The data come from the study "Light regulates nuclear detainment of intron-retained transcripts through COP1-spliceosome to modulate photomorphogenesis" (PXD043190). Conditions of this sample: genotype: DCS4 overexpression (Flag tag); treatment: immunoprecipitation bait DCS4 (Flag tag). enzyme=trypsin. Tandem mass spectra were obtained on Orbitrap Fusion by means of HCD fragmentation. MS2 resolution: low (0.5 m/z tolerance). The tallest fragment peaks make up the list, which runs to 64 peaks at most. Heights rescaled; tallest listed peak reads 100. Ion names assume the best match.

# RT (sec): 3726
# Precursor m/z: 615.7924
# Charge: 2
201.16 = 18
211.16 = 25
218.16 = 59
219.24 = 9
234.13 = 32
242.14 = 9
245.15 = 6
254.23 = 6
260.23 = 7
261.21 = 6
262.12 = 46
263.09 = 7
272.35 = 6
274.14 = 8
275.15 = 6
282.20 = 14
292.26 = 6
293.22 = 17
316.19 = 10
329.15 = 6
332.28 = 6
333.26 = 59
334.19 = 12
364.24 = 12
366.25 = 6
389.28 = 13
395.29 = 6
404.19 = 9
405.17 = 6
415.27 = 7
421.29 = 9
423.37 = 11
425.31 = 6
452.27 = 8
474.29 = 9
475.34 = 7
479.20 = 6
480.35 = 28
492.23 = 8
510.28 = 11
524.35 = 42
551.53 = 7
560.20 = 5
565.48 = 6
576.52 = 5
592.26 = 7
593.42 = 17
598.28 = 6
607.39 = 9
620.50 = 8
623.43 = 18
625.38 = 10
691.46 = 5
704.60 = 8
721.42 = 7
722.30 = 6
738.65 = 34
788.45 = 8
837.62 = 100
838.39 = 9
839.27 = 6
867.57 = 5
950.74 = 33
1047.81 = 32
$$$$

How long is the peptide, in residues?
10 residues in total.

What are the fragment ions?
218.16 = y2 | 333.26 = b3 | 262.12 = b2 | 234.13 = a2 | 480.35 = b4 | 201.16 = y2-NH3 | 593.42 = b5 | 510.28 = y4 | 316.19 = b3-NH3 | 492.23 = y4-H2O | 452.27 = a4 | 721.42 = b6 | 329.15 = y3-H2O | 245.15 = b2-NH3 | 867.57 = b7-NH3

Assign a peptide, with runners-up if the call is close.
NFAFIQYEAQ
Probability correct: 0.98

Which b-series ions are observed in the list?
b2, b3, b4, b5 and b6.

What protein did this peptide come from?
Serine/arginine-rich splicing factor RS40 (RS40, P92965), residues 132 to 141 (shared; other genes: 7).

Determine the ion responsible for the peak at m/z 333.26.
m/z: 333.26 | Ion: b3 | Description: the first 3 residues (NFA), charge 1+